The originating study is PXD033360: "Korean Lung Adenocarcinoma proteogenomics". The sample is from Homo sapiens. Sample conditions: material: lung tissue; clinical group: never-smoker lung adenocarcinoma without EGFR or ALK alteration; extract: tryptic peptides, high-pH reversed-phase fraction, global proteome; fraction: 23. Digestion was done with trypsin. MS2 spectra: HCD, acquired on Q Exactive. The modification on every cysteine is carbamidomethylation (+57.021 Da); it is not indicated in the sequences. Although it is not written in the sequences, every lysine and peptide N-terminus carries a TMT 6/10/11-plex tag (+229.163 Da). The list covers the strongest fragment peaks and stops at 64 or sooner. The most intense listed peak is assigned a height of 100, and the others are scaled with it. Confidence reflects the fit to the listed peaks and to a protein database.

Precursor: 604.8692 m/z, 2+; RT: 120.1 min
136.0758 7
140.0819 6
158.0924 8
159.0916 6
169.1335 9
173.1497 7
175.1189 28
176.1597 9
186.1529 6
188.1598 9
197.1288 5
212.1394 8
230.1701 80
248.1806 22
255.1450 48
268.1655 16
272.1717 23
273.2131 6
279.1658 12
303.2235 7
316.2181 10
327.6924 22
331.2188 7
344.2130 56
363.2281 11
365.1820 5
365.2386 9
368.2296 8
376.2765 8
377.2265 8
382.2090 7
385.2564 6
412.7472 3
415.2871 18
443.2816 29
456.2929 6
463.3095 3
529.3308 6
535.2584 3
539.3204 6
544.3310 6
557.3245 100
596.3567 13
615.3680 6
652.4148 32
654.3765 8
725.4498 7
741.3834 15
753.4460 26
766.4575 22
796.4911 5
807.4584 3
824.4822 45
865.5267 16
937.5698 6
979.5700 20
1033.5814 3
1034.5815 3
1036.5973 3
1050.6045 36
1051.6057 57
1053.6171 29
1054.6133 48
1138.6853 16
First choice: NVNPVALPR
Est. probability: 0.99
Modified residues: only the fixed ones | Elemental formula: C51[13C]4H94N15[15N]O14 | Mass error: -0.1 ppm | Matched intensity: 60% | Bond coverage: 8 of 8 | Stretches of unproven order: none
Annotated peaks: y1-NH3 at 158.0924, int(PV-CO) at 169.1335, y1 at 175.1189, int(PV) at 197.1288, tag ion at 230.1701, y2-NH3 at 255.1450, int(PVA) at 268.1655, y2 at 272.1717, a1 at 316.2181, b1 at 344.2130, y3-NH3 at 368.2296, int(NPVA) at 382.2090, y3 at 385.2564, a2 at 415.2871, b2 at 443.2816, y4 at 456.2929, a3 at 529.3308, b3 at 557.3245, precursor-NH3++ at 596.3567, y6 at 652.4148, b4 at 654.3765, a5 at 725.4498, b5 at 753.4460, y7 at 766.4575, a6 at 796.4911, b6-NH3 at 807.4584, b6 at 824.4822, y8 at 865.5267, b7 at 937.5698